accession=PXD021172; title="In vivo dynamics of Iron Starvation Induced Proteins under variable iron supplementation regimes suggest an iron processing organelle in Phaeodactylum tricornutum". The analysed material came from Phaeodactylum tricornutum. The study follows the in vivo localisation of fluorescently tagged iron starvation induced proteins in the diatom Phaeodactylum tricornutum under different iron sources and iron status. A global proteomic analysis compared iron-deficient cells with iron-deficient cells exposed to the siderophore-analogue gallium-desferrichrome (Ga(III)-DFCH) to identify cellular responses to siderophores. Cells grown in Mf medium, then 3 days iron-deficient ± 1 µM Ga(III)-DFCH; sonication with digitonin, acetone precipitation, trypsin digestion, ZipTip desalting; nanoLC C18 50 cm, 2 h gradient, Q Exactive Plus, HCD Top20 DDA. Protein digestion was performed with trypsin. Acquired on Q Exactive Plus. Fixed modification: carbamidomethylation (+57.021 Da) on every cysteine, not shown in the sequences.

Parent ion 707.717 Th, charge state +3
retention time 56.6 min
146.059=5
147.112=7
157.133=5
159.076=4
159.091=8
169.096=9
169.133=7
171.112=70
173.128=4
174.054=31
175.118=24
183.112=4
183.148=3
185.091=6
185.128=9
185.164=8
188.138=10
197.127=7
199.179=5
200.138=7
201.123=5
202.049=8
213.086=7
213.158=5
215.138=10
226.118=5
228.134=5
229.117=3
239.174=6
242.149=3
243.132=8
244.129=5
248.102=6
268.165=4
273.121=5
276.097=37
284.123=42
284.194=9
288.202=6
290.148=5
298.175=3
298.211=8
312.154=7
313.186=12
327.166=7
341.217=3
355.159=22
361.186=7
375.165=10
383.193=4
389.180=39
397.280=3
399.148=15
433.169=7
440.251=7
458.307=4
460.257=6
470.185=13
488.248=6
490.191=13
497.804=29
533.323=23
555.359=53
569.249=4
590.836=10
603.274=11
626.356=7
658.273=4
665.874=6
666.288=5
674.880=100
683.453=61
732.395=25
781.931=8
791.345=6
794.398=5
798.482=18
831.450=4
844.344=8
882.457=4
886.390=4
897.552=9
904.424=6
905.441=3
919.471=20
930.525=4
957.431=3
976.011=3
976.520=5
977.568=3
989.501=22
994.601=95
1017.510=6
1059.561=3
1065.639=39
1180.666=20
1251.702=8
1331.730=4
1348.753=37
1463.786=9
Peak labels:
mz,ion
175.118,y1 +R
288.202,y2 +L
458.307,y4 +GL
555.359,y5 +P
683.453,y6 +K
798.482,y7 +D
897.552,y8 +V
994.601,y9 +P
497.804,y9++
1065.639,y10 +A
533.323,y10++
1180.666,y11 +D
590.836,y11++
1251.702,y12 +A
626.356,y12++
1348.753,y13 +P
674.880,y13++
1463.786,y14 +D
732.395,y14++
781.931,y15++ +V
919.471,y17++ +GW(+31.99)
976.011,y18++ +I
171.112,b2 +AV
284.194,b3 +I
341.217,b4 +G
977.568,y9-NH3
1331.730,y13-NH3
665.874,y13-H2O++
169.096,internal PA
169.133,internal PV-CO
185.091,internal DP-CO
185.164,internal VI-CO
197.127,internal PV
213.086,internal DP
213.158,internal VI
244.129,internal DK
248.102,internal GW(+31.99)-CO
268.165,internal APV
276.097,internal GW(+31.99)
284.123,internal DPA
312.154,internal VDP
355.159,internal PADA
375.165,internal GW(+31.99)V
383.193,internal VDPA
389.180,internal IGW(+31.99)
399.148,internal DPAD
433.169,internal W(+31.99)VD
440.251,internal PVDK
488.248,internal VIGW(+31.99)
490.191,internal GW(+31.99)VD
159.091,W immonium
976.520,y18++ isotope
Proposed peptide: AVIGW(+31.99)VDPADAPVDKPGLLR, highly likely, 90%
Chemical formula: C96H153N25O29; Bonds covered: 17 of 19; From protein: Uncharacterized protein (PTTT1_LOCUS39300, A0A8J9SEX7); Organism: Phaeodactylum tricornutum; Stretches of unproven order: A1-V2, G17-L18